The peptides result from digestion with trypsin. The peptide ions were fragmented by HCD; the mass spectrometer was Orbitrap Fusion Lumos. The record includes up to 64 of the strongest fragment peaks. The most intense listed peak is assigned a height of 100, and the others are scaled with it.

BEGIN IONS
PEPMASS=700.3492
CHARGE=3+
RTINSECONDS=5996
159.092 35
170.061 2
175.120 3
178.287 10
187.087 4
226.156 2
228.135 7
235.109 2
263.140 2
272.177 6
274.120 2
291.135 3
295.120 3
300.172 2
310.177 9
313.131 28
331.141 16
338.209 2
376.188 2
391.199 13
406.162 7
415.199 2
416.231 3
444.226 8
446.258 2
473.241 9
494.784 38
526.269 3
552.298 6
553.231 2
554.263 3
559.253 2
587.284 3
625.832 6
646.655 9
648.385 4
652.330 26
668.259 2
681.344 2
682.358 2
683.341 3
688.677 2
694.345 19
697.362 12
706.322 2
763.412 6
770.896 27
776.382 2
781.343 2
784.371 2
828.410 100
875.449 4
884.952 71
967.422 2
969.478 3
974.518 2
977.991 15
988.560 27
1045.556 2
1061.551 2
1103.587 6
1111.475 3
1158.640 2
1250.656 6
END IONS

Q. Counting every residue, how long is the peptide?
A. It has 17 residues.

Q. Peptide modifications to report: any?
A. Yes, as follows: methylation on E7.

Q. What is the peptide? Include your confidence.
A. GSWLDFE(me)FDPKDNLFVR
Posterior probability: 90%

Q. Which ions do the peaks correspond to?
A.
175.12	y1
648.39	y5
763.41	y6
446.26	y7(2+)
988.56	y8
494.78	y8(2+)
1103.59	y9
552.30	y9(2+)
1250.66	y10
625.83	y10(2+)
697.36	y11(2+)
770.90	y12(2+)
828.41	y13(2+)
884.95	y14(2+)
977.99	y15(2+)
652.33	y15(3+)
681.34	y16(3+)
331.14	b3
444.23	b4
559.25	b5
706.32	b6
1111.48	b9
969.48	y15-17(2+)
313.13	b3-18
416.23	a4
694.35	precursor-18(3+)
226.16	internal PK
228.14	internal NL
263.14	internal FE(me)-28
272.18	internal WL-28
274.12	internal SW
291.14	internal FE(me)
300.17	internal WL
376.19	internal LDF
406.16	internal DFE(me)
415.20	internal WLD
553.23	internal DFE(me)F
159.09	imm. W